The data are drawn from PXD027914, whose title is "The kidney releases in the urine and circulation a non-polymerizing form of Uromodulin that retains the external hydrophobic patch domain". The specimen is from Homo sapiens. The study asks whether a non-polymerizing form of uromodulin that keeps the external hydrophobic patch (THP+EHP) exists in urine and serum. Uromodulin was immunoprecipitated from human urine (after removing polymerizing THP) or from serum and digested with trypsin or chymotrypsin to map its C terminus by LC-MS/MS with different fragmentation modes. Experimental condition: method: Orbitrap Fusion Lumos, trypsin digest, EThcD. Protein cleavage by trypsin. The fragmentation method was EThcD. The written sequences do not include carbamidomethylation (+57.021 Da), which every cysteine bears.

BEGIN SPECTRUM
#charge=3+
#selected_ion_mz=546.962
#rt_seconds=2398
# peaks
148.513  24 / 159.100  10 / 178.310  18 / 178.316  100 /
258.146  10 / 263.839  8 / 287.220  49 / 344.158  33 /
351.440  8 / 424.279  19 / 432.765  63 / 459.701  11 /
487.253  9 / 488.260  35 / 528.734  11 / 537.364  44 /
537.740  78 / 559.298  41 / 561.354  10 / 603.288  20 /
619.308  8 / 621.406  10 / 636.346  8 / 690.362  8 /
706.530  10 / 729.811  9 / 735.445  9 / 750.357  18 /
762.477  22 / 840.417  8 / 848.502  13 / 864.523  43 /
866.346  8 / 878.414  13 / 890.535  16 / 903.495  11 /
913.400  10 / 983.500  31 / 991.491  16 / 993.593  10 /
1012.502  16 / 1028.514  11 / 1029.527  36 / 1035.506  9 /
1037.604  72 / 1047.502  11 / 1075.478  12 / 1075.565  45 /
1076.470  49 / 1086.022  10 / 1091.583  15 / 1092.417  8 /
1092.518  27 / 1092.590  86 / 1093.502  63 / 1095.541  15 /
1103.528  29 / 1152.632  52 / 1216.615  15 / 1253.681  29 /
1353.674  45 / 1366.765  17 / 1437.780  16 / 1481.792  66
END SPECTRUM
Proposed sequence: IRHIQPGAFDTLDR, very strong, 99%
Mods: none
Chemical formula: C72H115N23O21
Calculated monoisotopic mass: 1637.8638 Da
Share of listed intensity explained: 39%
Backbone bonds with an ion: 11 of 13
From protein: Vasorin (VASN, Q6EMK4)
Species: Homo sapiens
Stretches of unproven order: I1-R2, G7-A8
Peak assignments:
- 619.308: y5+
- 991.491: y9+
- 159.100: z1+
- 488.260: z4+
- 603.288: z5+
- 750.357: z6+
- 878.414: z8+
- 1103.528: z10+
- 1216.615: z11+
- 1353.674: z12+
- 287.220: c2+
- 424.279: c3+
- 537.364: c4+
- 762.477: c6+
- 890.535: c8+
- 1037.604: c9+
- 1152.632: c10+
- 1253.681: c11+
- 1366.765: c12+
- 1481.792: c13+
- 487.253: y4-NH3+
- 559.298: b10-H2O++